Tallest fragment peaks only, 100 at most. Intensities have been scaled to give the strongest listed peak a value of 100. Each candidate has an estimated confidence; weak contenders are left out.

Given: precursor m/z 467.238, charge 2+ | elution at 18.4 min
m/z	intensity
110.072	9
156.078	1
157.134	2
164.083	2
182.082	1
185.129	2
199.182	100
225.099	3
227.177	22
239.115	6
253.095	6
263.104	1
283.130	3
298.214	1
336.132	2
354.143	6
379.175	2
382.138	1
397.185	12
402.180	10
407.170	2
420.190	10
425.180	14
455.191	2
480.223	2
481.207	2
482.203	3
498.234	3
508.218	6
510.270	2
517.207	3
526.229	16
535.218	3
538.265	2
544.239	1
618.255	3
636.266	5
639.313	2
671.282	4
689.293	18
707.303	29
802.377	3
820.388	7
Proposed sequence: IIATDHTY
Estimated probability: 0.99
Chemical formula: C42H64N10O14
Matched intensity: 80%
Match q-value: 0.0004
Measured neutral mass: 932.461 Da
Assigned peaks: 110.072 = immonium H, 157.134 = internal IA-CO, 182.082 = y1+, 185.129 = internal IA, 199.182 = a2+, 225.099 = internal DH-CO, 227.177 = b2+, 239.115 = internal HT, 253.095 = internal DH, 283.130 = y2+, 298.214 = b3+, 336.132 = internal TDH-H2O, 354.143 = internal TDH, 402.180 = y3-H2O+, 420.190 = y3+, 425.180 = internal ATDH, 455.191 = internal TDHT, 517.207 = y4-H2O+, 535.218 = y4+, 618.255 = y5-H2O+, 636.266 = y5+, 689.293 = y6-H2O+, 707.303 = y6+, 802.377 = y7-H2O+, 820.388 = y7+

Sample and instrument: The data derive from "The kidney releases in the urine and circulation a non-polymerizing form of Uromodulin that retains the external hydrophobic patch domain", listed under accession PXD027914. Sample origin: Homo sapiens. Sample conditions: method: Orbitrap Fusion Lumos, chymotrypsin digest, EThcD. The digestion used chymotrypsin. Fragment ions were generated by HCD.